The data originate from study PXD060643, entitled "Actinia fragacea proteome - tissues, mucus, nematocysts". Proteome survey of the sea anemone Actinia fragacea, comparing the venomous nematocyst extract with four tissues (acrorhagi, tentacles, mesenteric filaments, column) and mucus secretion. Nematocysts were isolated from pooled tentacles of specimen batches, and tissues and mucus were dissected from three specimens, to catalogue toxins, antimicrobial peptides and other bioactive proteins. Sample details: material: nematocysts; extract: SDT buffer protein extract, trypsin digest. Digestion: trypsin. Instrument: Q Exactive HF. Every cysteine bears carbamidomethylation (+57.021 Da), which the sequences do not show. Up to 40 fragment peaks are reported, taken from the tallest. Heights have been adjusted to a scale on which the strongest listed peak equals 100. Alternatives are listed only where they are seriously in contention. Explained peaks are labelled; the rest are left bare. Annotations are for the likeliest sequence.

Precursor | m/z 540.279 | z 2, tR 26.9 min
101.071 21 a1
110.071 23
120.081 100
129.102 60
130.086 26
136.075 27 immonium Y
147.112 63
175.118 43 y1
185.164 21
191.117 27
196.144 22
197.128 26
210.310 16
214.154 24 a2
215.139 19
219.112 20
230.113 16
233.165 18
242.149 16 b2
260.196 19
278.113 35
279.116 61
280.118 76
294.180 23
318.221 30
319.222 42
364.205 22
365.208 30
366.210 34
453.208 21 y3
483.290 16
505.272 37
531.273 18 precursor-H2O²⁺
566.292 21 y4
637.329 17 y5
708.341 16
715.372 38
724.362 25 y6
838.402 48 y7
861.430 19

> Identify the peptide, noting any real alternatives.
QLNSAIYDR 0.99

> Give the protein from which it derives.
Replication protein A 32 kDa subunit-like (LOC116303746, A0A6P8ISI1, Actinia tenebrosa), residues 58 to 66.